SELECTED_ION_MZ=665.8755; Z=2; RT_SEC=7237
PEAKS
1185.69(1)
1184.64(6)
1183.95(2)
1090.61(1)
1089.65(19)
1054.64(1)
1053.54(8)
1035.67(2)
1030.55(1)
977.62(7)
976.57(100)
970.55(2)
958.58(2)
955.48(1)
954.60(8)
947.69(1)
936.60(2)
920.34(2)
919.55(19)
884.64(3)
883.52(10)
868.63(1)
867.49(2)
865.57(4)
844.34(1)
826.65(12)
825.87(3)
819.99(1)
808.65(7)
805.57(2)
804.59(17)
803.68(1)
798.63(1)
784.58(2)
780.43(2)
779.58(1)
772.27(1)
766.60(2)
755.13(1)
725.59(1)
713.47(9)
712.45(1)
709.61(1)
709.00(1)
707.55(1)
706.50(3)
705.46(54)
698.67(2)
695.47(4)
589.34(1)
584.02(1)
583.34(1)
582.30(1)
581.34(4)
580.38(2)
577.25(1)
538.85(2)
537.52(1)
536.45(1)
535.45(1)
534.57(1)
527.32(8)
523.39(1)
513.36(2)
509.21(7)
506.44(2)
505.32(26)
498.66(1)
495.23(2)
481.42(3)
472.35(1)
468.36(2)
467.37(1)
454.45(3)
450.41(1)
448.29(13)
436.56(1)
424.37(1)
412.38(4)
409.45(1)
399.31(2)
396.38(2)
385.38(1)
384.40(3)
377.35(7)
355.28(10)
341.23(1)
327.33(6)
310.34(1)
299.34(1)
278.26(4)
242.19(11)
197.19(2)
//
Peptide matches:
#1 GALLGDVSLGAVMK | 99%
Modified residues: none
Molecular formula: C58H103N15O18S
Mass error: +2.9 ppm
Intensity explained: 82%
Bond coverage: 11 of 13
Protein: Acetyl-CoA acetyltransferase (B9G79_08785, A0A1Z3N869)
Protein positions: 51-64
Organism: Bdellovibrio bacteriovorus
Precursor neutral mass: 1329.736 Da
Interpreted peaks: 242.19 (b(3)), 278.26 (y(2)), 327.33 (a(4)), 355.28 (b(4)), 377.35 (y(3)), 384.40 (a(5)), 412.38 (b(5)), 448.29 (y(4)), 505.32 (y(5)), 506.44 (y(5) iso1), 509.21 (b(6)-H2O), 527.32 (b(6)), 695.47 (b(8)-H2O), 705.46 (y(7)), 706.50 (y(7) iso1), 713.47 (b(8)), 804.59 (y(8)), 805.57 (y(8) iso1), 808.65 (b(9)-H2O), 826.65 (b(9)), 865.57 (b(10)-H2O), 883.52 (b(10)), 884.64 (b(10) iso1), 919.55 (y(9)), 936.60 (b(11)-H2O), 954.60 (b(11)), 955.48 (b(11) iso1), 976.57 (y(10)), 977.62 (y(10) iso1), 1035.67 (b(12)-H2O), 1053.54 (b(12)), 1054.64 (b(12) iso1), 1089.65 (y(11)), 1090.61 (y(11) iso1), 1184.64 (b(13))

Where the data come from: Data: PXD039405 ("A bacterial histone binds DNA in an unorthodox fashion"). Digestion enzyme: trypsin. The data were collected using CID fragmentation. Fragments were measured at unit resolution, so match them within 0.5 m/z.